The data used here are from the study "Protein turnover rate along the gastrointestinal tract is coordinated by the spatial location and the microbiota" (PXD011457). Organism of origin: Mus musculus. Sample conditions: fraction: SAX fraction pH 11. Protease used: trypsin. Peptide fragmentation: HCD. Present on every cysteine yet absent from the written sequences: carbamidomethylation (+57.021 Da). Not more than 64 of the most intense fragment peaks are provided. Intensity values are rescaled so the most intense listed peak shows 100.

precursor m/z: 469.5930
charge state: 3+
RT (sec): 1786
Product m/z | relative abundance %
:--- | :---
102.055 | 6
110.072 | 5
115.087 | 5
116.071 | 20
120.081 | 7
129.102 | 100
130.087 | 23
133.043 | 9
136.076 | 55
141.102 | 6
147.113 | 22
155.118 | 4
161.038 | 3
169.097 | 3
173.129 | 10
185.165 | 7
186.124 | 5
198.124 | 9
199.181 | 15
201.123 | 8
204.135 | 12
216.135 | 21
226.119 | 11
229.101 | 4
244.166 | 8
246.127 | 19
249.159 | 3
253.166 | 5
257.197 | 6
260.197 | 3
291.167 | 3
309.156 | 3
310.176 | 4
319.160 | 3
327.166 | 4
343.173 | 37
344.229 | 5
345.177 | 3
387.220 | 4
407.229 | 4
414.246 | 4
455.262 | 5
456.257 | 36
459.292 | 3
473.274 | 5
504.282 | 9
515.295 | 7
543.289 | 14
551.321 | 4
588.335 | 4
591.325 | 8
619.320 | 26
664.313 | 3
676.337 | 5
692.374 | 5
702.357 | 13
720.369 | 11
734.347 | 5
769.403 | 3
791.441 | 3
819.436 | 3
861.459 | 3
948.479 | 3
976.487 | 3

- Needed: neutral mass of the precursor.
  In daltons, 1405.757, from (m/z − 1.00728) × 3.

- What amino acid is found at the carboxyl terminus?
  P, proline.

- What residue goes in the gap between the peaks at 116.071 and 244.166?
  The distance between the peaks is 128.095, which fits the residue mass of lysine (K), 128.095.

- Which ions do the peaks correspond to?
  136.08 is Imm-Y, 343.17 is b3, 456.26 is b4, 619.32 is b5, 116.07 is y1, 702.36 is b6-H2O, 720.37 is b6, 591.33 is a5, 244.17 is y2, 102.06 is Imm-E, 344.23 is int SKK, 692.37 is a6, 473.27 is int ESKK, 588.34 is y5, 327.17 is int ESK-H2O, 948.48 is b8, 345.18 is int ESK, 459.29 is y4, 791.44 is a7, 819.44 is b7

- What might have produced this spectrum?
  1. RADLYTVESKKP (99%)

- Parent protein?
  Omega-amidase NIT2 (Nit2, Q9JHW2), residues 265 to 276.

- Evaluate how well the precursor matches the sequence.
  m/z (calc) = 469.5928; error = +0.5 ppm.